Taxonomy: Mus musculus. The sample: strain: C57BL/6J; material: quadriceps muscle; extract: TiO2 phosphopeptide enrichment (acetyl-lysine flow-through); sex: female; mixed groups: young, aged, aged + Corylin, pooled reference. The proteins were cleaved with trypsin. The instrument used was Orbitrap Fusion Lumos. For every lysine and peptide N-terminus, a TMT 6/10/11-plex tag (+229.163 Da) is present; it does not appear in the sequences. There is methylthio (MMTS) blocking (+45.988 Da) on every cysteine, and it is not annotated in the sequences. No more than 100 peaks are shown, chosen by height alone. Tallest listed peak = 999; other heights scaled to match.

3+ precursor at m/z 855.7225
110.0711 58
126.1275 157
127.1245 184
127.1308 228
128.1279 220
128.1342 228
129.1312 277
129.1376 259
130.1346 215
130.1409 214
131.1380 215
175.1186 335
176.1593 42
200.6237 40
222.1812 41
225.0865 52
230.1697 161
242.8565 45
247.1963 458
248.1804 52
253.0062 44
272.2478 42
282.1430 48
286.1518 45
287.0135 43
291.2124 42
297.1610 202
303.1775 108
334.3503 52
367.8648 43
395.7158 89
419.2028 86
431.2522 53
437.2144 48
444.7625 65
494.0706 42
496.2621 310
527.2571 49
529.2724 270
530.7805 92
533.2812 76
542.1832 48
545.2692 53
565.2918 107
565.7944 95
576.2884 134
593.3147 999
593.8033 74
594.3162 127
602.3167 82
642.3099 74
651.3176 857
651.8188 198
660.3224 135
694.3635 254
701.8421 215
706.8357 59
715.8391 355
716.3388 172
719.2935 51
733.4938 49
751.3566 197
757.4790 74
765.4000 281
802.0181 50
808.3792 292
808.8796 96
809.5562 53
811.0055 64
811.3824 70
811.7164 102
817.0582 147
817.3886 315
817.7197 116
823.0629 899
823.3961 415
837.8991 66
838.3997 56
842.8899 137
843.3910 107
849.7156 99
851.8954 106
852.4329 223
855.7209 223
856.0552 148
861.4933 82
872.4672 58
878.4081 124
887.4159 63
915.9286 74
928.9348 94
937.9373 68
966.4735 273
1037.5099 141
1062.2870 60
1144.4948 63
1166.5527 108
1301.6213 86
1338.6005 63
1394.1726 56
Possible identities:
* RESSTVGGGS(+79.97)GDEANSATPPSHR (0.95)
Calculated mass: 2564.1455 Da | Intensity explained: 71% | Cleavages seen: 12 of 22 | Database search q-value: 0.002 | Protein's organism: Mus musculus | Stretches of unproven order: R1-T5, V6-G9, G11-D12, P20-H22
What each peak is: y1 at 175.1186, y4 at 496.2621, y5 at 593.3147, y5(2+) at 297.1610, y6 at 694.3635, y7 at 765.4000, y8 at 852.4329, y9 at 966.4735, y10 at 1037.5099, y11 at 1166.5527, y13 at 1338.6005, b5(2+) at 395.7158, b9(2+) at 530.7805, y5-NH3 at 576.2884, b6-NH3 at 872.4672, b10-H3PO4(2+) at 565.2918, b11-H3PO4(2+) at 593.8033, b12-H3PO4 at 1301.6213, b12-H3PO4(2+) at 651.3176, b13-H3PO4(2+) at 715.8391, b14-H3PO4(2+) at 751.3566, b15-H3PO4(2+) at 808.3792, b16-H3PO4(2+) at 851.8954, b17-H3PO4(2+) at 887.4159, b18-H3PO4(2+) at 937.9373, precursor-H3PO4(3+) at 823.0629, precursor-H2O(3+) at 849.7156, precursor(3+) at 855.7209, internal PPS at 282.1430, internal PPSH at 419.2028, imm. H at 110.0711, cleaved tag at 230.1697, tag reporter at 126.1275, tag reporter at 127.1245, tag reporter at 127.1308, tag reporter at 128.1279, tag reporter at 128.1342, tag reporter at 129.1312, tag reporter at 129.1376, tag reporter at 130.1346, tag reporter at 130.1409, tag reporter at 131.1380, b10-H3PO4(2+)+i at 565.7944, y5+i at 594.3162, b12-H3PO4(2+)+i at 651.8188, b13-H3PO4(2+)+i at 716.3388, b15-H3PO4(2+)+i at 808.8796, precursor-H3PO4(3+)+i at 823.3961, precursor(3+)+i at 856.0552